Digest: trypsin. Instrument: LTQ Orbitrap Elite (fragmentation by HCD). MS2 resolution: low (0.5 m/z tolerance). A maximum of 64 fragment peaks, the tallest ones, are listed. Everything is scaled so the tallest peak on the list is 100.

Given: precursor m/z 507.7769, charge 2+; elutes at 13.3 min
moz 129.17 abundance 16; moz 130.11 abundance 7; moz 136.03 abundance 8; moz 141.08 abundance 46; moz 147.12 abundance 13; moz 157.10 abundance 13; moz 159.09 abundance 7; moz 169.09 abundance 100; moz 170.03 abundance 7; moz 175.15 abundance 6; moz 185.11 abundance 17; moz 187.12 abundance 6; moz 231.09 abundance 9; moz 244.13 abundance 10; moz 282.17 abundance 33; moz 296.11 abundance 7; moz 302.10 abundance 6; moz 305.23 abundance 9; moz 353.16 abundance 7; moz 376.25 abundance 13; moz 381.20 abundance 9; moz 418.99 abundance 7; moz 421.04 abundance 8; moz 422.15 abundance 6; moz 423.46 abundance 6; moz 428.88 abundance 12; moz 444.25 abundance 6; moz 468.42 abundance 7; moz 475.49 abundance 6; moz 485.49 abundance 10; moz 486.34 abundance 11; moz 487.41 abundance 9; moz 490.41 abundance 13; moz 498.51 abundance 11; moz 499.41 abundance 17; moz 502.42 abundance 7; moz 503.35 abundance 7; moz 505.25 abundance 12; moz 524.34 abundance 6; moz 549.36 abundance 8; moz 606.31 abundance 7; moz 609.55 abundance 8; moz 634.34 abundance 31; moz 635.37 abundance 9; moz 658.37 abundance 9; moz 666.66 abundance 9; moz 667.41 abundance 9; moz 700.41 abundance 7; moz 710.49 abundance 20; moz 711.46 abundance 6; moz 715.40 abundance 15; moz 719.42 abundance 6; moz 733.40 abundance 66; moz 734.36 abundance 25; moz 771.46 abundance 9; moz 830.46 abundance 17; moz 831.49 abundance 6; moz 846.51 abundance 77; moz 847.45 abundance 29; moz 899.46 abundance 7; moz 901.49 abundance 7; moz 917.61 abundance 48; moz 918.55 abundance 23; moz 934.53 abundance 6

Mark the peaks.
- 147.12: y1+ +K
- 305.23: y3+ +GT
- 376.25: y4+ +A
- 505.25: y5+ +E
- 634.34: y6+ +E
- 733.40: y7+ +V
- 846.51: y8+ +I
- 917.61: y9+ +A
- 169.09: b2+ +PA
- 282.17: b3+ +I
- 381.20: b4+ +V
- 710.49: b7+ +EEA
- 129.17: y1-H2O+
- 231.09: y2-NH3+
- 715.40: y7-H2O+
- 899.46: y9-H2O+
- 141.08: a2+
- 635.37: y6+ isotope
- 711.46: b7+ isotope
- 734.36: y7+ isotope
- 847.45: y8+ isotope
- 918.55: y9+ isotope

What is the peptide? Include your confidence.
PAIVEEAGTK [almost certain]

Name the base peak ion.
m/z 169.09 = b2+; the first 2 residues (PA), charge 1+.

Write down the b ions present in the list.
b2, b3, b4 and b7.